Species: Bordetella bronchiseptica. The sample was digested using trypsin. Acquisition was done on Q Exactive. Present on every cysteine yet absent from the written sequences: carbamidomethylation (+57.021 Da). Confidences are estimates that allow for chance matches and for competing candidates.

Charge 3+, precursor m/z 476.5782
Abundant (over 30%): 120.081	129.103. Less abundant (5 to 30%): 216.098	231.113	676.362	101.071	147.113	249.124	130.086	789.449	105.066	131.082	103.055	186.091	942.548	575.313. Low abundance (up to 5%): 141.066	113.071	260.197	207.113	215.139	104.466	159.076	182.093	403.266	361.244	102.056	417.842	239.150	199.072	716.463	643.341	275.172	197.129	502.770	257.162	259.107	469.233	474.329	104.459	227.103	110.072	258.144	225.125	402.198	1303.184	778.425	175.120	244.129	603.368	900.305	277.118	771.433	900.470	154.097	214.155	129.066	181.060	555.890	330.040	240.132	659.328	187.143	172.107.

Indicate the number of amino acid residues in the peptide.
12 amino acid residues.

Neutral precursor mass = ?
M = (m/z − 1.00728) × 3 = 1426.713 Da.

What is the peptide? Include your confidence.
{"EFFSQLTGDKQK": "high"}

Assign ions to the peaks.
- 101.071: imm. Q
- 102.056: a1
- 120.081: imm. F
- 129.103: y1-H2O
- 130.086: y1-NH3
- 147.113: y1
- 187.143: internal LT-CO
- 197.129: internal LT-H2O
- 215.139: internal LT
- 216.098: internal SQ
- 244.129: internal DK
- 249.124: a2
- 257.162: y2-H2O
- 258.144: y2-NH3
- 259.107: b2-H2O
- 275.172: y2
- 277.118: b2
- 402.198: internal TGDK
- 403.266: y3
- 502.770: y9^2
- 575.313: y5
- 659.328: y6-NH3
- 676.362: y6
- 771.433: y7-H2O
- 789.449: y7
- 900.470: y8-NH3
Probable second peptide in the scan: GTQAKPELEITLK, 3+, precursor 476.61. Ions: b2 159.076, y2 260.197, y3 361.244, y4 474.329, y5 603.368, y8 942.548